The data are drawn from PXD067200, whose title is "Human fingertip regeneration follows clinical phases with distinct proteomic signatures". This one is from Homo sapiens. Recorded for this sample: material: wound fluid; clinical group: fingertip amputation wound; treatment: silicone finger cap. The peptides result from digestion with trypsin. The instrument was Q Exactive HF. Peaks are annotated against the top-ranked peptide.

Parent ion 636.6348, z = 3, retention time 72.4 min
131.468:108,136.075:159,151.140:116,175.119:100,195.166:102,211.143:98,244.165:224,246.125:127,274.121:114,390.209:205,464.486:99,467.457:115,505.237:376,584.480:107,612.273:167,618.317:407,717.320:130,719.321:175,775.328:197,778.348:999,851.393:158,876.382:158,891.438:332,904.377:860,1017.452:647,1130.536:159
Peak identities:
- y1 +R, 175.119
- y3 +NT, 390.209
- y4 +D, 505.237
- y5 +L, 618.317
- y6 +C[+57.0215], 778.348
- y7 +L, 891.438
- b5, 612.273
- b6 +Y, 775.328
- b7 +E, 904.377
- b8 +L, 1017.452
- b9 +L, 1130.536
- a7, 876.382
- internal-LC[+57.0215]-CO, 246.125
- internal-LC[+57.0215], 274.121
- imm Y, 136.075
Potential peptides:
- [+26.0157]-ADRDQYELLC[+57.0215]LDNTR (prob. 70%)
- anything else (prob. 30%)
Neutral mass: 1906.883 Da